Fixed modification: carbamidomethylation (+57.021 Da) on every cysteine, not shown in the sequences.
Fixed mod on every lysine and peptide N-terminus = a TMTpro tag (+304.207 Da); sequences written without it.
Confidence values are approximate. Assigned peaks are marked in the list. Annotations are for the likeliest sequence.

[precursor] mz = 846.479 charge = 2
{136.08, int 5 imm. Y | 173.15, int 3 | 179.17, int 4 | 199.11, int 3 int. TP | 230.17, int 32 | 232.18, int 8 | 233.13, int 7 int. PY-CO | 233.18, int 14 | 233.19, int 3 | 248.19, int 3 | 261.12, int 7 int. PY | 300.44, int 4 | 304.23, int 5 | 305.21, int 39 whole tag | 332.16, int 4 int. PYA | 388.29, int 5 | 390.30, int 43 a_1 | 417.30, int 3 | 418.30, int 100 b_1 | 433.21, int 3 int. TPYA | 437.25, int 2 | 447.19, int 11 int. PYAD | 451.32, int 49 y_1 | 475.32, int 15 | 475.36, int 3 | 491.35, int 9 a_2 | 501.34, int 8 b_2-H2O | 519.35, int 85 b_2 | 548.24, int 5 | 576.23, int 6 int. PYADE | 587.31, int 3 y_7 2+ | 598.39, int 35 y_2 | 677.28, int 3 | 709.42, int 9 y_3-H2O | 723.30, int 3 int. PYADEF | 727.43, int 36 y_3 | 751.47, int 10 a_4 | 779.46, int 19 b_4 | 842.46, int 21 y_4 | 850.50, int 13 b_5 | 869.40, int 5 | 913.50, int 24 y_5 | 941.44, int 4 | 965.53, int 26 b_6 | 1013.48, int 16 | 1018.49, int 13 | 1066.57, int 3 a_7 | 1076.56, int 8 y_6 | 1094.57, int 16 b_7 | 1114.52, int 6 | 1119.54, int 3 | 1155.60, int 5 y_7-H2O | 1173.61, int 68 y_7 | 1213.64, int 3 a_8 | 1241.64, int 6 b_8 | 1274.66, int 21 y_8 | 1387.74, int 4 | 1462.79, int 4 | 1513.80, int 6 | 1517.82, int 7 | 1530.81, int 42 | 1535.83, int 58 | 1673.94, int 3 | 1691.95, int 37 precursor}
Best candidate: LTPYADEFK (99%)
Chemical formula: C67[13C]14H124N12[15N]4O22; Share of listed intensity explained: 73%; Backbone bonds with an ion: 8 of 8; Protein's organism: Homo sapiens; Observed mass: 1690.943 Da

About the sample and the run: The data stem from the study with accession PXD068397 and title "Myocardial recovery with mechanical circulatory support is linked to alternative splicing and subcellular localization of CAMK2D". Organism of origin: Homo sapiens. The digesting enzyme was trypsin. Instrument: Q Exactive HF-X. The peak lists were processed by MaxQuant, which moves fragments of known charge to their 1+ m/z.